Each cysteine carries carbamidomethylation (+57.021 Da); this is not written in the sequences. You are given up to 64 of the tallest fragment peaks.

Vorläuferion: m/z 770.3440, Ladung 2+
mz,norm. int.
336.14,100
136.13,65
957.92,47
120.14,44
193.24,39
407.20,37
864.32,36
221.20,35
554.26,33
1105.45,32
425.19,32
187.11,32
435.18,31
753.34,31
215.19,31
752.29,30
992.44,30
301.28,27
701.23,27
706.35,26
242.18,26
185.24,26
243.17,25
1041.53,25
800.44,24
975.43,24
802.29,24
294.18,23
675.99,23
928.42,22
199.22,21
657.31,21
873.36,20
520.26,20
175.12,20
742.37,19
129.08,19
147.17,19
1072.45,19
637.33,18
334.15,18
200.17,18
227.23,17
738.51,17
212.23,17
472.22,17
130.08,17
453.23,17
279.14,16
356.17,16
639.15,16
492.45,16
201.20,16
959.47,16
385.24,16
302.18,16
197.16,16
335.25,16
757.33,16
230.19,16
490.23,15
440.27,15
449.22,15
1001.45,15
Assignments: 120.14: imm F, 129.08: y1-H2O, 136.13: imm Y, 147.17: y1, 193.24: a2, 221.20: b2, 294.18: y2, 336.14: b3, 407.20: y3-H2O or a4, 425.19: y3, 435.18: b4, 520.26: a5, 554.26: y4, 701.23: y5, 864.32: y6, 975.43: y7-NH3, 992.44: y7, 1105.45: y8
Proposed peptide: GYDVLQYFEMM[Oxidation]K
Probability correct: 90%
Alternative assignments: GYDVLQYFEM[Oxidation]MK (confidence 10%)
These differ only in where the modification sits.
Modifications: oxidation on M11
Chemical formula: C70H102N14O21S2
Monoisotopic mass: 1538.6785 Da
Share of listed intensity explained: 41%
Backbone bonds with an ion: 10 of 11
Order not fixed by the main ion series: G1-Y2

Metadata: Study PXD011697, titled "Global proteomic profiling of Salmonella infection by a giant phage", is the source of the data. Conditions of this sample: organism: Salmonella enterica serovar Typhimurium; material: cells; medium: M9CA medium with glucose. Protein digestion was performed with trypsin. What were the spectra measured on? Orbitrap Fusion Lumos. Fragment masses are of low resolution, good to about 0.5 m/z.